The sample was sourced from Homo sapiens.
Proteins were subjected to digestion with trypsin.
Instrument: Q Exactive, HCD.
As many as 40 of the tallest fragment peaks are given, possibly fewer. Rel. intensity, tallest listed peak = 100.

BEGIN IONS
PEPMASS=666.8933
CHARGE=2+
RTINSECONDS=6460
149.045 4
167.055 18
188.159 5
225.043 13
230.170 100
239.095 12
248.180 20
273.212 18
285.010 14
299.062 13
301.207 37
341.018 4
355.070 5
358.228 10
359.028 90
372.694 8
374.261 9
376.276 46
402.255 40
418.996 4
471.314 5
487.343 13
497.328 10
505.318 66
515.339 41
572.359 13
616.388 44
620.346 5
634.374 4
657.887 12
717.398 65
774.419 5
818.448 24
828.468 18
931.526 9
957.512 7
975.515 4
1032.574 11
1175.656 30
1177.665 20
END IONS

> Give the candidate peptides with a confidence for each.
(+229.16)-ATITPDEK(+229.16) 99%

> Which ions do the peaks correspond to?
376.28 y1+ | 505.32 y2+ | 620.35 y3+ | 717.40 y4+ | 818.45 y5+ | 931.53 y6+ | 1032.57 y7+ | 301.21 b1+ | 402.26 b2+ | 515.34 b3+ | 616.39 b4+ | 828.47 b6+ | 957.51 b7+ | 497.33 b3-H2O+ | 273.21 a1+ | 374.26 a2+ | 487.34 a3+ | 657.89 precursor-H2O++ | 230.17 tag ion

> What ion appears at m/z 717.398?
At m/z 717.398: y4+, corresponding to the last 4 residues (PDEK), charge 1+.

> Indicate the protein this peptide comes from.
Isocitrate dehydrogenase [NADP] cytoplasmic (IDH1, O75874), residues 74 to 81.